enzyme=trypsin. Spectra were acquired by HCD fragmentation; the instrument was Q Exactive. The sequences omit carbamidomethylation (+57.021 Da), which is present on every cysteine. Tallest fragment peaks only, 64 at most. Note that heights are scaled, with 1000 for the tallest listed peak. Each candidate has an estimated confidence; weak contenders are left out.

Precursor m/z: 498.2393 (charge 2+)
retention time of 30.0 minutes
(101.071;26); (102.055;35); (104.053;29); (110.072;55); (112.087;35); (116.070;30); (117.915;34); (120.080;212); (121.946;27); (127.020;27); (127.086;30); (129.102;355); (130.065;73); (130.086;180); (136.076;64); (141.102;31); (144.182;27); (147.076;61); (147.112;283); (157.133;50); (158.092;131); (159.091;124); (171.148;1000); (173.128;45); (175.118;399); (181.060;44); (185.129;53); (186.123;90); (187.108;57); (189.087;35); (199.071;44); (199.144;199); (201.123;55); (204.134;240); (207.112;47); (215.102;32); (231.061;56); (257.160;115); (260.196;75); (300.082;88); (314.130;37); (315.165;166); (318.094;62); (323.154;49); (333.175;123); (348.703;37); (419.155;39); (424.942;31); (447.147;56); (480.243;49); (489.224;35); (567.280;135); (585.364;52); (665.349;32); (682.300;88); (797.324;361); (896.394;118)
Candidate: VVDDSFEGK - 0.99
Mass error: +3.3 ppm | Explained intensity: 65% | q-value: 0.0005 | Precursor neutral mass: 994.464 Da | Stretches of unproven order: none
Fragment matches: 147.112 -> y(1), 204.134 -> y(2), 333.175 -> y(3), 480.243 -> y(4), 567.280 -> y(5), 682.300 -> y(6), 797.324 -> y(7), 896.394 -> y(8), 199.144 -> b(2), 129.102 -> y(1)-H2O, 130.086 -> y(1)-NH3, 186.123 -> y(2)-H2O, 187.108 -> y(2)-NH3, 315.165 -> y(3)-H2O, 171.148 -> a(2), 489.224 -> prec-H2O^2+, 215.102 -> int. VD, 231.061 -> int. DD, 300.082 -> int. DDS-H2O, 318.094 -> int. DDS, 102.055 -> imm. E, 120.080 -> imm. F